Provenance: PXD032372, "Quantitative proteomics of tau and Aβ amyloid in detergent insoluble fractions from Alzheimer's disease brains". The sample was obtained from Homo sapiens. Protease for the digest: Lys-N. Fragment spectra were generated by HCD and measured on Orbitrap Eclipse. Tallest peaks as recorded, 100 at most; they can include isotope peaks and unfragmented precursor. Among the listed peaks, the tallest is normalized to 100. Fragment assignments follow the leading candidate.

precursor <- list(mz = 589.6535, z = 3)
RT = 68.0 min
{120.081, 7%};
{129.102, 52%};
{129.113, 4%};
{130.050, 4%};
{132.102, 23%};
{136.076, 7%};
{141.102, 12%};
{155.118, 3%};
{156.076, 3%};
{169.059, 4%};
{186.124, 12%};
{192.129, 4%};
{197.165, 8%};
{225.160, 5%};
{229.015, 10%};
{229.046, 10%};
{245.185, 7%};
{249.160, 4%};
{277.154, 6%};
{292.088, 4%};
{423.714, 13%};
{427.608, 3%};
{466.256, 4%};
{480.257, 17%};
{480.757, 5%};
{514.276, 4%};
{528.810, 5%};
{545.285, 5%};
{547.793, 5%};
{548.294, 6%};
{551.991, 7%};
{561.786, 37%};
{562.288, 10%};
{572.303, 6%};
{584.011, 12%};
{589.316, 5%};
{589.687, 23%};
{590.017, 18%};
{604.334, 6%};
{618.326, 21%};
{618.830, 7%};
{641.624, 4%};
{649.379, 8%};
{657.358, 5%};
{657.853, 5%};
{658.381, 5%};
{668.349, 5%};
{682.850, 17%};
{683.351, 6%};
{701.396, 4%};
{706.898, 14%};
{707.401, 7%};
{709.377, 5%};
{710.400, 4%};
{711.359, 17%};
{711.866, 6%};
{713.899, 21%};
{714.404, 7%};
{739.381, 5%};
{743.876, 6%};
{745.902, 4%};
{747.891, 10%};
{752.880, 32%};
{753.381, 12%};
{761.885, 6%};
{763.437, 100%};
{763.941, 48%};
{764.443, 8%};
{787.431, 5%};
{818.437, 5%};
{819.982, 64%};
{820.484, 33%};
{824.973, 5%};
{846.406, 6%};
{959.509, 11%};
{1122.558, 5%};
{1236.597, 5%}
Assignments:
y_1 +L	132.102
y_2 +L	245.185
b_5	572.303
b_7 2+ +HH	423.714
b_8 +I	959.509
b_8 2+	480.257
b_9 +Y	1122.558
b_9 2+	561.786
b_10 2+ +L	618.326
b_11 2+ +E	682.850
b_12 2+ +G	711.359
b_13 2+ +T	761.885
b_14 2+ +L	818.437
b_13-H2O 2+	752.880
immonium Y	136.076
b_8 2+ isotope	480.757
b_9 2+ isotope	562.288
b_10 2+ isotope	618.830
b_11 2+ isotope	683.351
b_12 2+ isotope	711.866
b_13-H2O 2+ isotope	753.381
Possible peptides:
  KALSD[Carbamidomethyl]HHIYLEGTLL, low, 40%
  KALSDHH[Carbamidomethyl]IYLEGTLL, very low, 10%
  KALSDH[Carbamidomethyl]HIYLEGTLL, very low, 10%
  [Carbamidomethyl]-KALSDHHIYLEGTLL, very low, 10%
Observed mass: 1765.939 Da